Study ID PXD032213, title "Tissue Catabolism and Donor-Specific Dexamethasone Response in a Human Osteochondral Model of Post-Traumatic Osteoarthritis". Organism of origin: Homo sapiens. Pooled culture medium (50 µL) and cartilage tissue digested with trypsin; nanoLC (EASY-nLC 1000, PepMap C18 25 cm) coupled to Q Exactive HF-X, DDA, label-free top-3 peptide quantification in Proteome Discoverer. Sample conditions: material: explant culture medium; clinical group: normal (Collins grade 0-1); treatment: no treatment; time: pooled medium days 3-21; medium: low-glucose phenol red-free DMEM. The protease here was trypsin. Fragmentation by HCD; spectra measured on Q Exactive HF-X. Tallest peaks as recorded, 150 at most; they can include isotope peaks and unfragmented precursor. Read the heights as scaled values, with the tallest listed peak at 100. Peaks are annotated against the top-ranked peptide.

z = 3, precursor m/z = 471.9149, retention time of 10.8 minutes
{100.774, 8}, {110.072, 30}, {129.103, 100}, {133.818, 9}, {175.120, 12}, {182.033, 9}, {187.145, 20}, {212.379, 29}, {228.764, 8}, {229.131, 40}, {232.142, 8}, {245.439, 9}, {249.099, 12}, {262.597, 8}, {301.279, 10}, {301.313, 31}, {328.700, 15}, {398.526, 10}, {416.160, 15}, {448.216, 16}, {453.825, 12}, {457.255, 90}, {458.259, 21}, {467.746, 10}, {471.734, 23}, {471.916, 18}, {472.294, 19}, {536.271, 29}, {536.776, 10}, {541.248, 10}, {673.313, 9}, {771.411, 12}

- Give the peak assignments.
  175.120 [y1 +R], 232.142 [y2 +G], 457.255 [y4 +PQ], 229.131 [y4 2+], 328.700 [y6 2+ +AK], 771.411 [y7 +D], 467.746 [y8 2+ +Y], 536.271 [y9 2+ +H], 187.145 [a2], 471.916 [p 3+], 416.160 [HYD internal], 110.072 [imm. H], 458.259 [y4 isotope], 536.776 [y9 2+ isotope]

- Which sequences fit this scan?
  LTQHYDAKPQGR
Assignment confidence: high, 99%

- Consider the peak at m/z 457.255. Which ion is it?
  Peak at m/z 457.255, assigned y4: the last 4 residues (PQGR), charge 1+.

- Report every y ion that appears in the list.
  y1, y2, y4, y6, y7, y8 and y9.

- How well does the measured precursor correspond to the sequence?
  The expected m/z is 471.9126, making the error +4.8 ppm.

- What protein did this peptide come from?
  Angiogenin (ANG, P03950), residues 34 to 45.